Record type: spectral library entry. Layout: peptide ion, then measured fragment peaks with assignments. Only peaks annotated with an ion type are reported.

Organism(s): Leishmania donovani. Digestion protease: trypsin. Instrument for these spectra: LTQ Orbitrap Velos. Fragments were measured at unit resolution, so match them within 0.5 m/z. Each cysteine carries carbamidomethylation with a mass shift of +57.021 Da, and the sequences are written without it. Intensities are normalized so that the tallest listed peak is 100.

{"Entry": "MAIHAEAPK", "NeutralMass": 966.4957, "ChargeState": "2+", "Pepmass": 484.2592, "peak_list": {"175.01": [16, "a2"], "185.07": [11, "b2-H2O"], "203.03": [20, "b2"], "226.08": [13, "y2-H2O"], "244.13": [32, "y2"], "315.23": [30, "y3"], "326.79": [12, "y6(2+)"], "383.24": [16, "y7(2+)"], "425.23": [9, "a4"], "444.26": [14, "y4"], "453.26": [23, "b4"], "515.32": [59, "y5"], "524.33": [8, "b5"], "652.31": [100, "y6"], "724.33": [26, "b7"], "765.44": [22, "y7"], "836.39": [17, "y8"]}}
How sure: very high

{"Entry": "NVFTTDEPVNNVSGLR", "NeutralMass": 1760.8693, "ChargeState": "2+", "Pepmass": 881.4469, "peak_list": {"345.12": [14, "y3"], "361.13": [8, "b3"], "432.22": [13, "y4"], "462.01": [7, "b4"], "478.10": [6, "y9(2+)"], "545.21": [7, "b5-H2O"], "600.36": [6, "y11(2+)"], "759.37": [17, "y7"], "775.38": [9, "y14(2+)"], "789.37": [21, "b7-H2O"], "807.25": [9, "b7"], "841.47": [7, "y8-NH3"], "955.47": [100, "y9"], "1084.45": [46, "y10"], "1089.54": [7, "a10"], "1199.55": [26, "y11"], "1300.67": [34, "y12"], "1330.68": [10, "b12"], "1401.73": [25, "y13"]}}
How sure: very high

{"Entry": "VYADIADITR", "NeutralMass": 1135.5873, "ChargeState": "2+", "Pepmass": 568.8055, "peak_list": {"235.07": [52, "a2"], "263.17": [39, "b2"], "389.33": [21, "y3"], "449.20": [24, "b4"], "504.34": [35, "y4"], "575.36": [58, "y5"], "633.37": [16, "b6"], "688.47": [19, "y6"], "748.45": [20, "b7"], "803.46": [31, "y7"], "874.51": [100, "y8"], "875.52": [19, "y8 iso1"]}}
How sure: very high

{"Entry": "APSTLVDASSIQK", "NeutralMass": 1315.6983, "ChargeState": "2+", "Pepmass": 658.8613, "peak_list": {"258.11": [9, "y2-NH3"], "339.24": [11, "b4-H2O"], "470.37": [23, "b5"], "475.34": [22, "y4"], "551.29": [12, "b6-H2O"], "562.42": [17, "y5"], "569.35": [18, "b6"], "633.42": [25, "y6"], "684.43": [18, "b7"], "748.36": [100, "y7"], "847.52": [99, "y8"], "960.56": [23, "y9"], "1061.67": [30, "y10"], "1148.72": [35, "y11"], "1170.68": [19, "b12"]}}
How sure: very high